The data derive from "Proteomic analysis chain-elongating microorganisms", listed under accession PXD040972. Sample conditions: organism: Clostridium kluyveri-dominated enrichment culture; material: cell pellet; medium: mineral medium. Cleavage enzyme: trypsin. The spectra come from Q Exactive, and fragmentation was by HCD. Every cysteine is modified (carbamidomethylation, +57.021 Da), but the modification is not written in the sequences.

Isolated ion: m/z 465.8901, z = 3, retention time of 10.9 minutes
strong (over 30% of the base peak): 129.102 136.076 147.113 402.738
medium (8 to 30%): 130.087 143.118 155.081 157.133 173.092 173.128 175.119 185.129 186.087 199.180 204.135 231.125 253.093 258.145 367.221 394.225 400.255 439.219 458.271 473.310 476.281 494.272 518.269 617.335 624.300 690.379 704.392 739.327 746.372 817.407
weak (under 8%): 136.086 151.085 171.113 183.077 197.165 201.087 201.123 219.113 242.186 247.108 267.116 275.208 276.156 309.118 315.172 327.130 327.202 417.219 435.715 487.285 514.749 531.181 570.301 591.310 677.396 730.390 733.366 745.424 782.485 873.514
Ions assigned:
  147.11 y1
  276.16 y2
  439.22 y3
  624.30 y5
  739.33 y6
  242.19 b2
  494.27 b4
  129.10 y1-H2O
  130.09 y1-NH3
  258.15 y2-H2O
  531.18 HDYN(+0.98) internal
  136.08 imm. Y
Candidate sequences: {"LKHDYN(+0.98)GQYEK": 0.99}
Molecular formula: C62H90N16O21
Calculated mass: 1394.6466 Da
Precursor mass error: +1.3 ppm
Bonds covered: 7 of 10
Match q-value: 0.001
Measured neutral mass: 1394.648 Da